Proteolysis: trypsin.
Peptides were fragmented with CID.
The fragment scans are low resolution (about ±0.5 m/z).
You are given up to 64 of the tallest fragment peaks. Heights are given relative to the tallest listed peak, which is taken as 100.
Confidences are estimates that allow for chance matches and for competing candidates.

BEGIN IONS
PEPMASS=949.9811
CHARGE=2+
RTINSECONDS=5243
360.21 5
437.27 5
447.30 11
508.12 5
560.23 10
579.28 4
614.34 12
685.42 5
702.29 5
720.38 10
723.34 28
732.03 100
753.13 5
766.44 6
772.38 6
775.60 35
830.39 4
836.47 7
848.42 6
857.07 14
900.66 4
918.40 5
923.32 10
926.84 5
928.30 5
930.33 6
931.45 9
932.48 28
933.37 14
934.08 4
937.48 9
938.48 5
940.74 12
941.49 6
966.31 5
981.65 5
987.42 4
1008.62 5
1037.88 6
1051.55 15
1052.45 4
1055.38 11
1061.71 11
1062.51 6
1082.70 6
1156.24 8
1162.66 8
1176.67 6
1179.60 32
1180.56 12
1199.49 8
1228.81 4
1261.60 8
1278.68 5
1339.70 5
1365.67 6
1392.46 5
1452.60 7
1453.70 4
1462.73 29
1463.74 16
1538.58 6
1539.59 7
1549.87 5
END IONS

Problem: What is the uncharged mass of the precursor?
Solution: The expression (m/z − 1.00728) × 2 evaluates to 1897.948 Da.

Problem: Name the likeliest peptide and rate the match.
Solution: GEYSPSVQNTLYLTAQK
Confidence in the match: 99%

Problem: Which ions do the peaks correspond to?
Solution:
732.03 → y13²⁺
775.60 → y14²⁺
1179.60 → y10
1462.73 → y13
723.34 → y6
1463.74 → y13 M+1
1051.55 → y9
857.07 → y15²⁺
940.74 → parent-H2O²⁺
1180.56 → y10 M+1
447.30 → y4
720.38 → b7
560.23 → y5
937.48 → y8
1162.66 → y10-NH3
1261.60 → y11-NH3
836.47 → y7
1452.60 → b13
848.42 → b8
1365.67 → y12
938.48 → y8 M+1
1549.87 → y14
437.27 → b4
702.29 → b7-H2O
1339.70 → b12
1278.68 → y11
1052.45 → y9 M+1
830.39 → b8-H2O
1453.70 → b13 M+1

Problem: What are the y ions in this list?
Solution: y4, y5, y6, y7, y8, y9, y10, y11, y12, y13, y14 and y15.